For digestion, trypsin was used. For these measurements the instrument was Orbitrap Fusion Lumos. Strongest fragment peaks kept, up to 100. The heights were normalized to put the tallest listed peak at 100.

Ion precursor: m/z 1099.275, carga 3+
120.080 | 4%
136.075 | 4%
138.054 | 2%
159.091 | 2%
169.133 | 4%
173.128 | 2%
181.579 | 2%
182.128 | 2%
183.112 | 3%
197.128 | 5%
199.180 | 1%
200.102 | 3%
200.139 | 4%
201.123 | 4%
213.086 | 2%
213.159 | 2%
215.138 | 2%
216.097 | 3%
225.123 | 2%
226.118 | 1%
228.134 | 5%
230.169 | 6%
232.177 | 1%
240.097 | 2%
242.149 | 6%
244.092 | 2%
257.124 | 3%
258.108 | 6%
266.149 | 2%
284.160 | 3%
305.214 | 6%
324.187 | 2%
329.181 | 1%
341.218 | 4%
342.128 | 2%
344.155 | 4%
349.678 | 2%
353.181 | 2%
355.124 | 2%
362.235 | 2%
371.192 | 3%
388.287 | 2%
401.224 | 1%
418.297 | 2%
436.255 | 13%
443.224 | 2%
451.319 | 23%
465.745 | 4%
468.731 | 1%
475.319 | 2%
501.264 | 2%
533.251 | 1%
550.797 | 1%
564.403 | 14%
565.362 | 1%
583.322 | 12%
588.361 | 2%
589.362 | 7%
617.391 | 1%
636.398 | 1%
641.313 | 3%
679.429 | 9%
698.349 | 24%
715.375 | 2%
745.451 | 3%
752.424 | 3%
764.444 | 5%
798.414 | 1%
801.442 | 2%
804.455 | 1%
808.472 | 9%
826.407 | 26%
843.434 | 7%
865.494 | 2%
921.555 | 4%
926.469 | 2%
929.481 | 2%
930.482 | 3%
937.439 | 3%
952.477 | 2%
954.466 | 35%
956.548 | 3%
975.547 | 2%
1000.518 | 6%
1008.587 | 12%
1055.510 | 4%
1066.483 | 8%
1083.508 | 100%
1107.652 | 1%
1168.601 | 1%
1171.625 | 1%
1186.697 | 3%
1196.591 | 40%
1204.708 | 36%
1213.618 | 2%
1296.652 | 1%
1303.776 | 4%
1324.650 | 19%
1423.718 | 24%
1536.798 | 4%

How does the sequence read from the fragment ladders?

The precursor appears at m/z 1099.275 with charge 3+; its neutral mass is 3294.803 Da.

From a start of water plus a proton (19.018), the y ions read from the C-terminal end:
y1 451.319: +432.301 = K(+304.21)
y2 564.403: +113.084 = L/I
y3 679.429: +115.026 = D
y4 808.472: +129.043 = E
y5 921.555: +113.083 = L/I
y6 1008.587: +87.032 = S
y7 1107.652: +99.065 = V
y8 1204.708: +97.056 = P
y9 1303.776: +99.068 = V
Spacing between the final y ion and MH+: 1992.03 = an unresolved gap

In the b series, reading runs from the N-terminus and begins at a proton (1.007):
b1 436.255: +435.248 = M with the terminal +304.21
b2 583.322: +147.067 = F
b3 698.349: +115.027 = D
b4 826.407: +128.058 = Q
b5 954.466: +128.059 = Q
b6 1083.508: +129.042 = E
b7 1196.591: +113.083 = L/I
b8 1324.650: +128.059 = Q
b9 1423.718: +99.068 = V
b10 1536.798: +113.080 = L/I

Across the two ladders, b 1536.798 to the complement of y 1303.776: 456.24 = an unresolved gap

Reading, N- to C-terminus: [+304.2071]-MFDQQELQVL[456.24 Da]VPVSLEDLK[+304.2071] (unresolved stretches are given as masses). L = Leu or Ile.

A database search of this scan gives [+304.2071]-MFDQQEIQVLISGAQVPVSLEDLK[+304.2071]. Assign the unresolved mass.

ISGAQ accounts for the 456.24 gap (calc. 456.233).
The whole peptide comes to 3294.803 Da, against 3294.803 measured.

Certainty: firm
Ion assignments:
- 451.319: y1
- 564.403: y2
- 679.429: y3
- 808.472: y4
- 921.555: y5
- 1008.587: y6
- 1107.652: y7
- 1204.708: y8
- 1303.776: y9
- 436.255: b1
- 583.322: b2
- 698.349: b3
- 826.407: b4
- 954.466: b5
- 1083.508: b6
- 1196.591: b7
- 1324.650: b8
- 1423.718: b9
- 1536.798: b10
- 1186.697: y8-H2O
- 937.439: b5-NH3
- 1066.483: b6-NH3
- 798.414: a4
- 926.469: a5
- 1055.510: a6
- 1168.601: a7
- 1296.652: a8
- 169.133: internal-VP-CO
- 173.128: internal-IS-CO
- 183.112: internal-IS-H2O
- 197.128: internal-VP
- 200.102: internal-AQ
- 200.139: internal-QV-CO
- 201.123: internal-IS
- 213.159: internal-VL
- 216.097: internal-SGA
- 228.134: internal-QV
- 240.097: internal-QE-H2O
- 242.149: internal-IQ
- 244.092: internal-DQ
- 257.124: internal-QQ
- 258.108: internal-QE
- 266.149: internal-PVS-H2O
- 284.160: internal-PVS
- 329.181: internal-ISGA
- 341.218: internal-IQV
- 344.155: internal-SGAQ
- 353.181: internal-QEI-H2O
- 371.192: internal-QEI
- 641.313: internal-PVSLED
- 120.080: Imm-F
- 305.214: cleaved tag